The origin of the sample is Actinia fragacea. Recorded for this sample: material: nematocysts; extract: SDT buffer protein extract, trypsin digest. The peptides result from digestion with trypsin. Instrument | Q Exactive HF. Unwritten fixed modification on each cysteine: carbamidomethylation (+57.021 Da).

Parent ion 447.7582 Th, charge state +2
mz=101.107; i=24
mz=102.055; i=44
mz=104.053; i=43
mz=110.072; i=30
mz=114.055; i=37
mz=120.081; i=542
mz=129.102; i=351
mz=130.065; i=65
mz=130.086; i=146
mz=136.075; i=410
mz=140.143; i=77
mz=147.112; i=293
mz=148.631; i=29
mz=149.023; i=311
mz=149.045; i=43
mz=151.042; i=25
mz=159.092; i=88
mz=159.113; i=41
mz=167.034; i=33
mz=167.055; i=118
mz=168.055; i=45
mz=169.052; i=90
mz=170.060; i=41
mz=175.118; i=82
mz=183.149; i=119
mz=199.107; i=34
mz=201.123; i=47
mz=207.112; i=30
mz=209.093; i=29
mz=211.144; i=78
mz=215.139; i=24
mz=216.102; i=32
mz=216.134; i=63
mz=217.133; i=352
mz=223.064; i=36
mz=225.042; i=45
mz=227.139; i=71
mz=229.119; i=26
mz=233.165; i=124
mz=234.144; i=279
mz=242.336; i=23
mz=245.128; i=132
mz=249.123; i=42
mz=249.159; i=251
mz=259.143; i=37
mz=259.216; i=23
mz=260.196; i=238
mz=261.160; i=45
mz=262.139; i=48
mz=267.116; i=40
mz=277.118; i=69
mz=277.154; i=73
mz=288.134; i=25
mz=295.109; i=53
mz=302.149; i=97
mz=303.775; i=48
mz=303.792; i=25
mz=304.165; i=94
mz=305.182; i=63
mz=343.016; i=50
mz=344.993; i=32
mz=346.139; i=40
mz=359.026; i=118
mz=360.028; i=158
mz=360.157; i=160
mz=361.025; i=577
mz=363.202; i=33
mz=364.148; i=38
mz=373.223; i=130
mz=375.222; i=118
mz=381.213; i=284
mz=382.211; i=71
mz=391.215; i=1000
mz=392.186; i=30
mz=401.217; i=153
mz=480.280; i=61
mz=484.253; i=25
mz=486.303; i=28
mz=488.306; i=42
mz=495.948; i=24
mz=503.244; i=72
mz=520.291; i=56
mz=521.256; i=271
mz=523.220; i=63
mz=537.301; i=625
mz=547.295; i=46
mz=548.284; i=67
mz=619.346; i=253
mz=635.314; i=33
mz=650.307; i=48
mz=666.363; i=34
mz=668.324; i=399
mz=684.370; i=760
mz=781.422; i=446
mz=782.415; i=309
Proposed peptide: IPFGVFSK (0.99)
PTMs: none
Elemental formula: C45H67N9O10
Calculated monoisotopic mass: 893.5011 Da
Precursor error: +0.8 ppm
Cleavages seen: 7 of 7
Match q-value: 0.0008
Measured neutral mass: 893.502 Da
Peak assignments:
| m/z | ion |
|---|---|
| 101.107 | Imm-K |
| 120.081 | Imm-F |
| 129.102 | y1-H2O |
| 130.086 | y1-NH3 |
| 147.112 | y1 |
| 183.149 | a2 |
| 211.144 | b2 |
| 216.134 | y2-H2O |
| 234.144 | y2 |
| 302.149 | internal PFG |
| 304.165 | internal FGV |
| 363.202 | y3-H2O |
| 381.213 | y3 |
| 382.211 | y7-H2O++ |
| 391.215 | y7++ |
| 401.217 | internal PFGV |
| 480.280 | y4 |
| 537.301 | y5 |
| 548.284 | internal PFGVF |
| 635.314 | internal PFGVFS |
| 666.363 | y6-H2O |
| 684.370 | y6 |
| 781.422 | y7 |